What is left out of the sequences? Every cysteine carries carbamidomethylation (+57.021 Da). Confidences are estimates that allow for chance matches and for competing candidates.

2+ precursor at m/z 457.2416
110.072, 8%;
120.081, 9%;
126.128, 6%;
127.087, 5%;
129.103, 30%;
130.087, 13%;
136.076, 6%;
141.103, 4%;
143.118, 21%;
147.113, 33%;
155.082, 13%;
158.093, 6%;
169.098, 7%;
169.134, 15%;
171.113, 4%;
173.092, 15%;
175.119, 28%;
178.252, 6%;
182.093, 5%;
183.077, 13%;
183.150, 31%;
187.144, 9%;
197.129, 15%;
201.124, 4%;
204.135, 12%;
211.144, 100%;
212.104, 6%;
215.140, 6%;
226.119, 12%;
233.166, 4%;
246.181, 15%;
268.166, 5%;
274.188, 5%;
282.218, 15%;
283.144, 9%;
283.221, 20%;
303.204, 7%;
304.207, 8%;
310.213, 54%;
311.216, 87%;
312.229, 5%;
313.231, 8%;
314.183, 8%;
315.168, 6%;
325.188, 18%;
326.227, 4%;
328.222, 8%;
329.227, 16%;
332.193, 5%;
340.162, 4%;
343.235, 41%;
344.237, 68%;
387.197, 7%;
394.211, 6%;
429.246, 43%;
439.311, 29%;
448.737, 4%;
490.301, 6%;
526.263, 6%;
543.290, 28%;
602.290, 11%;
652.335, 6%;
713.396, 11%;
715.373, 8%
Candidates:
1. EAGINPQGK (confidence 99%)
Formula: C38H64N12O14
Explained intensity: 22%
Cleavages seen: 6 of 8
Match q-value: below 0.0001
Neutral mass: 912.469 Da
Assignments:
m/z 129.103: y1-H2O
m/z 130.087: y1-NH3
m/z 147.113: y1
m/z 173.092: a2
m/z 183.077: b2-H2O
m/z 204.135: y2
m/z 314.183: y3-H2O
m/z 315.168: y3-NH3
m/z 332.193: y3
m/z 429.246: y4
m/z 526.263: y5-NH3
m/z 543.290: y5
m/z 713.396: y7

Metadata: Taxonomy: Moorella thermoacetica ATCC 39073. Proteomics of the Moorella thermoacetica-CdS photosynthetic biohybrid system, aiming to clarify electron transport, CO2 fixation and energy production. Recorded for this sample: strain: ATCC 39073. The peptides result from digestion with trypsin. Spectra were recorded on Orbitrap Fusion Lumos using HCD fragmentation.